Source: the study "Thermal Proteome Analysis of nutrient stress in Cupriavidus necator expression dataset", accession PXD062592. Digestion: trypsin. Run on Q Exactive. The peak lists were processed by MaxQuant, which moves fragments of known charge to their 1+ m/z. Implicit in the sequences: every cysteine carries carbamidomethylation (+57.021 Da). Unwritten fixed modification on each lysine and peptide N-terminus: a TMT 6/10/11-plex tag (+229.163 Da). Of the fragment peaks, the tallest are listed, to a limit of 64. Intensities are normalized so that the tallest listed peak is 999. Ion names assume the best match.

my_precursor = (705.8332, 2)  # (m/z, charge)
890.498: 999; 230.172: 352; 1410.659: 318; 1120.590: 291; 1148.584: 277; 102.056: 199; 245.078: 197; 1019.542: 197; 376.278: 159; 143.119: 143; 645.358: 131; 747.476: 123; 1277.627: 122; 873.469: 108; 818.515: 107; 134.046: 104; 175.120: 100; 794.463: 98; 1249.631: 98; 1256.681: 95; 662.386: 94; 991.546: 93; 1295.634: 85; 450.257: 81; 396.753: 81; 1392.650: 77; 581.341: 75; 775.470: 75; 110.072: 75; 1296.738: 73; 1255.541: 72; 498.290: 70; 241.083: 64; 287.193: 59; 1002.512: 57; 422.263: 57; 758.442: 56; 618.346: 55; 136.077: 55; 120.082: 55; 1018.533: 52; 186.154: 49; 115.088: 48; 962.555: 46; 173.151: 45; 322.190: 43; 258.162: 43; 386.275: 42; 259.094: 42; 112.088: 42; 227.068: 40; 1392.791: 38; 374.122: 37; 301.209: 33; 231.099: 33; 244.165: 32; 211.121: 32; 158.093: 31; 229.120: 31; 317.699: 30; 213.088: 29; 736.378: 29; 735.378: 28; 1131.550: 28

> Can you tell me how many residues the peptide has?
A total of 9 residues.

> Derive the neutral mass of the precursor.
First m/z − 1.00728, then × 2: 1409.652 Da.

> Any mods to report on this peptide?
No, there is none to report.

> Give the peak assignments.
102.056,immonium E
112.088,immonium R-NH3
120.082,immonium F
134.046,y1+
229.120,internal LD
230.172,intact tag
231.099,internal EE-CO
241.083,internal EE-H2O
245.078,y2-H2O+
259.094,internal EE
374.122,y3-H2O+
386.275,b1+
498.290,b2-NH3+
645.358,b3-NH3+
662.386,b3+
747.476,a4+
758.442,b4-NH3+
775.470,b4+
873.469,b5-NH3+
890.498,b5+
991.546,a6+
1002.512,b6-NH3+
1019.542,b6+
1120.590,a7+
1131.550,b7-NH3+
1148.584,b7+
1249.631,a8+
1277.627,b8+
1410.659,prec+

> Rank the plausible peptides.
REFLDEEED
Match probability: 99%

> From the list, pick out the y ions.
y1.

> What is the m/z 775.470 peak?
What appears at m/z 775.470 is b4+, namely the first 4 residues (REFL), charge 1+.